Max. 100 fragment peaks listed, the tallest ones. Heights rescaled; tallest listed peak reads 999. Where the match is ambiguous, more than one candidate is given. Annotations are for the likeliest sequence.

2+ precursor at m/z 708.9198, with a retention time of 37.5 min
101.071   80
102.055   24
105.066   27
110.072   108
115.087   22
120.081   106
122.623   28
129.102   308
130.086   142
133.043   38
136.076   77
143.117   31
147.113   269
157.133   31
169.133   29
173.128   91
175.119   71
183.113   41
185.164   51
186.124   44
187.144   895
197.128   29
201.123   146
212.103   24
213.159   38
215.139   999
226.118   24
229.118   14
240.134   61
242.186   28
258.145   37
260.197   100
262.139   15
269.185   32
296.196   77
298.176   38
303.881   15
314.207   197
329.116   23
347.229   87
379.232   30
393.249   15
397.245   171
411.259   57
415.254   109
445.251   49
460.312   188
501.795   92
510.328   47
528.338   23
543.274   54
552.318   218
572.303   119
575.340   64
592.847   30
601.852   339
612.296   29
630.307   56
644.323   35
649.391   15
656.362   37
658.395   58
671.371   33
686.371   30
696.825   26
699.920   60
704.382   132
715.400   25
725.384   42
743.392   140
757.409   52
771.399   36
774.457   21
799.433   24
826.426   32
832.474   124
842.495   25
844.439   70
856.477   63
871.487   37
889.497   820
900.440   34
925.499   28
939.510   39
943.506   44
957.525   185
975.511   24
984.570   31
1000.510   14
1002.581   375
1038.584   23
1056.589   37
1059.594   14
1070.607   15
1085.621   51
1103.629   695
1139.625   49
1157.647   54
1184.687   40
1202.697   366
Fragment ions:
- 215.139: b2
- 187.144: a2
- 889.497: y8
- 1103.629: y10
- 1002.581: y9
- 1202.697: y11
- 601.852: y11^2+
- 129.102: y1-H2O
- 147.113: y1
- 552.318: y10^2+
- 314.207: b3
- 460.312: y4
- 957.525: b9
- 397.245: b4-H2O
- 201.123: internal VT
- 130.086: y1-NH3
- 704.382: y6
- 832.474: y7
- 415.254: b4
- 260.197: y2
- 501.795: y9^2+
- 173.128: internal VT-CO
- 347.229: y3
- 296.196: b3-H2O
- 575.340: y5
- 240.134: internal KE-H2O
- 699.920: prec-H2O^2+
- 658.395: y12^2+
- 1157.647: b11
- 1085.621: y10-H2O
- 185.164: internal LV-CO
- 1139.625: b11-H2O
- 445.251: y8^2+
- 510.328: b5-H2O
- 186.124: internal GK
- 183.113: internal VT-H2O
- 1184.687: y11-H2O
- 939.510: b9-H2O
- 213.159: internal LV
- 258.145: internal KE
- 871.487: y8-H2O
- 984.570: y9-H2O
- 686.371: y6-H2O
- 592.847: y11-H2O^2+
- 197.128: b2-H2O
- 242.186: y2-H2O
- 842.495: b8
- 102.055: immonium E
- 528.338: b5
- 1070.607: b10
- 649.391: y12-H2O^2+
- 229.118: internal DL
What it could be: {"TLVTLGKEDLSIK": "99%"}
Share of listed intensity explained: 80%
Backbone bonds with an ion: 12 of 12
Observed mass: 1415.825 Da
Residues the ladder does not order: none

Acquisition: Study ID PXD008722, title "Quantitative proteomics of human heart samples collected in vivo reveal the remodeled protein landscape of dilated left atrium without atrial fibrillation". Source organism: Homo sapiens. Sample details: material: right atrium biopsy; clinical group: mitral valve regurgitation; fraction: 6. Protease for the digest: trypsin. Run on Q Exactive, fragmented with HCD.